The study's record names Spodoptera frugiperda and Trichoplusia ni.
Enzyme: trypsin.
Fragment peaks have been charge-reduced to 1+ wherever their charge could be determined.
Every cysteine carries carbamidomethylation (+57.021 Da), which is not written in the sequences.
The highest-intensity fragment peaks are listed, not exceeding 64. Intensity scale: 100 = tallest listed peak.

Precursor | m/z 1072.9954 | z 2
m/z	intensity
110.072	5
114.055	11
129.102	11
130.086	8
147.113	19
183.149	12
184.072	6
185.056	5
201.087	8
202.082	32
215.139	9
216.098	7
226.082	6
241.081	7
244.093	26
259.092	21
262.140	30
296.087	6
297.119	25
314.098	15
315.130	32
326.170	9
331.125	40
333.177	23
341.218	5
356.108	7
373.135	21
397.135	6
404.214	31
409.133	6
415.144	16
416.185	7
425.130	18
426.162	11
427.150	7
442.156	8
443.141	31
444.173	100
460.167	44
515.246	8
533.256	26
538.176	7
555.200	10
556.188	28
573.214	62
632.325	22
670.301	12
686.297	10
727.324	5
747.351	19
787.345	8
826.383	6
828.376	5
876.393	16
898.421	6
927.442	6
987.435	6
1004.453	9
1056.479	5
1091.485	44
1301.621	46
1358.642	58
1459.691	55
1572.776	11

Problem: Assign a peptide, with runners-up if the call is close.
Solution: (ac)-ASNEEITGPISQEDVEAADK
Chance of being right: 99%

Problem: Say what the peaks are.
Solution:
114.055,b1
129.102,y1-H2O
130.086,y1-NH3
147.113,y1
184.072,internal SN-H2O
201.087,b2
202.082,internal SN
215.139,internal IT
216.098,internal SQ
226.082,internal NE-H2O
241.081,internal EE-H2O
244.093,internal NE
259.092,internal EE
262.140,y2
297.119,b3-H2O
315.130,b3
331.125,internal SNE
333.177,y3
373.135,internal NEE
404.214,y4
426.162,b4-H2O
427.150,b4-NH3
444.173,b4
460.167,internal SNEE
515.246,y5-H2O
533.256,y5
555.200,b5-H2O
556.188,b5-NH3
573.214,b5
632.325,y6
670.301,internal PISQED
686.297,b6
747.351,y7
787.345,b7
876.393,y8
987.435,y9-NH3
1004.453,y9
1091.485,y10
1301.621,y12
1358.642,y13
1459.691,y14
1572.776,y15

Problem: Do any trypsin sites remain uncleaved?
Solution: No missed sites.